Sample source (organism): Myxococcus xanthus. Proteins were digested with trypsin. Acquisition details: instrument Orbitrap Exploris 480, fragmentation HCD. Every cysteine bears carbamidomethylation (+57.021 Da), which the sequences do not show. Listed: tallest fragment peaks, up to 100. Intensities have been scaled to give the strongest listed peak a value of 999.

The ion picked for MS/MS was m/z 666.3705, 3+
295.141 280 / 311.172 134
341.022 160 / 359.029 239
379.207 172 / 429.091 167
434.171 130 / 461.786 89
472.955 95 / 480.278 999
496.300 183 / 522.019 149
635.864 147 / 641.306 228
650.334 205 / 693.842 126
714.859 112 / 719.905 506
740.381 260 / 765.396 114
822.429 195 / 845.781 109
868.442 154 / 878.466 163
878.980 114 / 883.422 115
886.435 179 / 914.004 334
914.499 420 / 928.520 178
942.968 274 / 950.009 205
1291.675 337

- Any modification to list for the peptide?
  None to report.

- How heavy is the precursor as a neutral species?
  With 1.00728 as the proton mass, (m/z − 1.00728) × 3 = 1996.090 Da.

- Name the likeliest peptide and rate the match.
  VAALLTHPNIVQVFDFGR, 0.99

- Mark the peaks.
  379.207 y_3
641.306 y_5
714.859 y_12^2+
740.381 y_6
765.396 y_13^2+
868.442 y_7
878.466 y_15^2+
914.004 y_16^2+
914.499 y_16^2+ 13C
1291.675 y_11